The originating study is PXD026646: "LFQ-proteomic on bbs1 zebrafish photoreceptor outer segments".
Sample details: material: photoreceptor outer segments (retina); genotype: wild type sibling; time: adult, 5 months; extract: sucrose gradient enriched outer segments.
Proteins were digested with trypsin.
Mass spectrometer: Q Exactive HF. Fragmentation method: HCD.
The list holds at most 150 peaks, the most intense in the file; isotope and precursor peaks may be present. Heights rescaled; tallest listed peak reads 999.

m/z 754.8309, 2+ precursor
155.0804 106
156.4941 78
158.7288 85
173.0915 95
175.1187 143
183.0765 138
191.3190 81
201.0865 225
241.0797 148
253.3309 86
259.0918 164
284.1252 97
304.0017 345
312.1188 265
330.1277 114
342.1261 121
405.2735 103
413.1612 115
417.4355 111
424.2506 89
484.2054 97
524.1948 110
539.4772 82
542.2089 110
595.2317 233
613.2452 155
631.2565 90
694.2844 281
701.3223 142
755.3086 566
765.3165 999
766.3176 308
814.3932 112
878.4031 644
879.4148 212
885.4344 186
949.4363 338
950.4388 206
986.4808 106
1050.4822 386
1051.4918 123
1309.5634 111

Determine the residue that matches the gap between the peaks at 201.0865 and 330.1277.
The residue matching the gap of 129.0412 is glutamate (E), residue mass 129.0426.

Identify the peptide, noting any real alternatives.
1. EAEETAIANM(ox)EER (confidence 99%)

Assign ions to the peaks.
175.12 y1 | 694.28 y5 | 765.32 y6 | 878.40 y7 | 949.44 y8 | 1050.48 y9 | 201.09 b2 | 330.13 b3 | 631.26 b6 | 701.32 y6-64 | 885.43 y8-64 | 183.08 b2-18 | 312.12 b3-18 | 542.21 b5-18 | 613.25 b6-18 | 173.09 a2 | 241.08 int(EE-18) | 259.09 int(EE) | 766.32 y6 isotope | 950.44 y8 isotope | 1051.49 y9 isotope